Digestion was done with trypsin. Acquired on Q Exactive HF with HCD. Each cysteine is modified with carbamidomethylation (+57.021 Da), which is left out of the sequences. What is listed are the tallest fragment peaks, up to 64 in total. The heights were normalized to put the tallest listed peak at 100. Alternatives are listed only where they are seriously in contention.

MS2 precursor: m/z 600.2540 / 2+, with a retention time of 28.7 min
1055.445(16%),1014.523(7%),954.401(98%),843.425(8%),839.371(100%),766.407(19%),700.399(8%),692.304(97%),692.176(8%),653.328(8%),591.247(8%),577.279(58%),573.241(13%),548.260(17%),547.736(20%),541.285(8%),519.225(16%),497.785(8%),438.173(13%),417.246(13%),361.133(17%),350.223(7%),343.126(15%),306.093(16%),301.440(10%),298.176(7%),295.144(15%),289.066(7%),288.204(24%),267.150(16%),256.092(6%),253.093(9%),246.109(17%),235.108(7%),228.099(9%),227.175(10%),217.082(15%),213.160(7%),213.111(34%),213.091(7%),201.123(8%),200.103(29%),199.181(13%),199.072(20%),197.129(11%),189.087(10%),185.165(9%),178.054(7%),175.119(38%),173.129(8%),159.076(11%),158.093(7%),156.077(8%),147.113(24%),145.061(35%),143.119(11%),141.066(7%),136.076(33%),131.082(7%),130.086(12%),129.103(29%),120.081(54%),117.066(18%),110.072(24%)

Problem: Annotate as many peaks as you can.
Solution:
175.119 y1
288.204 y2
417.246 y3
577.279 y4
692.304 y5
839.371 y6
954.401 y7
1055.445 y8
145.061 b2
246.109 b3
361.133 b4
158.093 y1-NH3
519.225 y8-H2O²⁺
547.736 y9-H2O²⁺
228.099 b3-H2O
343.126 b4-H2O
117.066 a2
591.247 precursor-H2O²⁺
131.082 GT-CO internal
141.066 GT-H2O internal
159.076 GT internal
189.087 TD-CO internal
199.072 TD-H2O internal
217.082 TD internal
120.081 imm. F

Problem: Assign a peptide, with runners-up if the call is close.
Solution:
1) SGTDFDCELR - 0.99

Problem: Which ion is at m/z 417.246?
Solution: Assignment for m/z 417.246: y3, i.e. the last 3 residues (ELR), charge 1+.